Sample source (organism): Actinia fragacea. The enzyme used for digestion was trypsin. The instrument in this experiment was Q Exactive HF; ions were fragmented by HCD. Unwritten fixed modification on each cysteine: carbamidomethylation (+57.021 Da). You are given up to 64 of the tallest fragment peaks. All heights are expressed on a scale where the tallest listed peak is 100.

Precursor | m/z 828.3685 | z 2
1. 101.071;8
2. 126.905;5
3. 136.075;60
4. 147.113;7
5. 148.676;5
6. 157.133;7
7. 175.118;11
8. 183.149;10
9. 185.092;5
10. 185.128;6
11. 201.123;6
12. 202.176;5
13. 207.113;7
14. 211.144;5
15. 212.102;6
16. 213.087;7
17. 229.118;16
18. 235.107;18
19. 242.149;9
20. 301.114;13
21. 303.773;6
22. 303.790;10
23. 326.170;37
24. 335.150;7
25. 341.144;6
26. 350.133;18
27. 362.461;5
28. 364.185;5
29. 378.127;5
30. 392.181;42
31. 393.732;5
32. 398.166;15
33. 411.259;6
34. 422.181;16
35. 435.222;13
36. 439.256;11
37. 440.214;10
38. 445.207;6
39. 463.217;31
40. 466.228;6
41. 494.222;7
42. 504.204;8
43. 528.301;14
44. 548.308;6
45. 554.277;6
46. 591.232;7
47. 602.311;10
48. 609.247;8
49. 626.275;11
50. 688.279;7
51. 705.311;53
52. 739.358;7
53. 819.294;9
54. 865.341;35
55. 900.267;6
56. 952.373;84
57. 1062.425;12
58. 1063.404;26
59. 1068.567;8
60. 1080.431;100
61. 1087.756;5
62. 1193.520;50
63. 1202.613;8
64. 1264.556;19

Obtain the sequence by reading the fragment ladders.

Taking the precursor at m/z 828.3685 with its charge of 2+, we get a neutral mass of 1654.722 Da.

y ladder, read from the C-terminal end, beginning with water plus a proton (19.018):
y1 175.118: +156.100 = R
y2 335.150: +160.032 = C(+57.02)
y3 422.181: +87.031 = S
y5 705.311: +283.130 = perhaps P + W (order unknown)
y6 865.341: +160.030 = C(+57.02)
y7 952.373: +87.032 = S
y8 1080.431: +128.058 = Q
y9 1193.520: +113.089 = L/I
y10 1264.556: +71.036 = A
From the last y ion up to MH+: 391.17 = unidentified residues

b-ion ladder, read starting at the N-terminus, from a single proton (1.007):
b2 229.118: +228.111 = perhaps D + L/I, or E + V, or M + P (order unknown)
b3 392.181: +163.063 = Y
b4 463.217: +71.036 = A

So far the sequence reads [gap 228.111]YALQSC[gap 283.130]SCR, with masses in place of the unread parts. Leu and Ile weigh the same, so both are written L.

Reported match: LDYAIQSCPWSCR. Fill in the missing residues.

228.111: LD, 228.111 by calculation
283.130: PW, 283.132 by calculation
Whole peptide: calculated 1654.723 Da, measured 1654.722.

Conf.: 99%
Assigned peaks: imm. Q at 101.071 | imm. Y at 136.075 | internal AI-CO at 157.133 | y1 at 175.118 | internal AI at 185.128 | a2 at 201.123 | internal YA-CO at 207.113 | b2 at 229.118 | internal YA at 235.107 | internal IQ at 242.149 | y2 at 335.150 | internal DYA at 350.133 | a3 at 364.185 | b3 at 392.181 | y3 at 422.181 | a4 at 435.222 | b4-H2O at 445.207 | b4 at 463.217 | y4-NH3 at 591.232 | y5-NH3 at 688.279 | y5 at 705.311 | y6 at 865.341 | y7 at 952.373 | y8-H2O at 1062.425 | y8-NH3 at 1063.404 | y8 at 1080.431 | y9 at 1193.520 | y10 at 1264.556